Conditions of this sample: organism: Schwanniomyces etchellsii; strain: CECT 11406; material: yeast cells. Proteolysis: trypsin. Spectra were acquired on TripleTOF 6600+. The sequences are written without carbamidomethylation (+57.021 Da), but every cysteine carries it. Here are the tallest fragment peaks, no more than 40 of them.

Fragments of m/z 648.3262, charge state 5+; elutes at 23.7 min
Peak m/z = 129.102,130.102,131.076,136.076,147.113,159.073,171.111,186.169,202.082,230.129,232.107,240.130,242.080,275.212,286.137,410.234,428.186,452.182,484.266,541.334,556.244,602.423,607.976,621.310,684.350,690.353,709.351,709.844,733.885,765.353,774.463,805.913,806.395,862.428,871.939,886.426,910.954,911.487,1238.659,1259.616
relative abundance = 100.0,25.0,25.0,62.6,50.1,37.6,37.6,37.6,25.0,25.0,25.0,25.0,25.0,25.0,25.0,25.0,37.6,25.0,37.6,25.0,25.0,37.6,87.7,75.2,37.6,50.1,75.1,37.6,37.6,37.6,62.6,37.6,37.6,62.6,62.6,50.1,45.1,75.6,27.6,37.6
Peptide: SKKPVDDTTEASASPAADDLTDTFGDLTLKK 0.90
Explained intensity: 43%
Cleavages seen: 10 of 30
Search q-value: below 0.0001
Order not fixed by the main ion series: S1-S12, A13-S14, A16-D18, D19-L20, T21-F24, G25-D26, L27-T28
Ions assigned:
147.11 y1 +K
275.21 y2 +K
130.10 y3 3+ +L
602.42 y5 +LT
774.46 y7 +GD
1238.66 y11
733.89 y13 2+ +DL
862.43 y16 2+ +AAD
910.95 y17 2+ +P
1259.62 b12
709.35 b14 2+ +AS
886.43 b18 2+
129.10 y1-H2O
621.31 b12-H2O 2+
286.14 GDL internal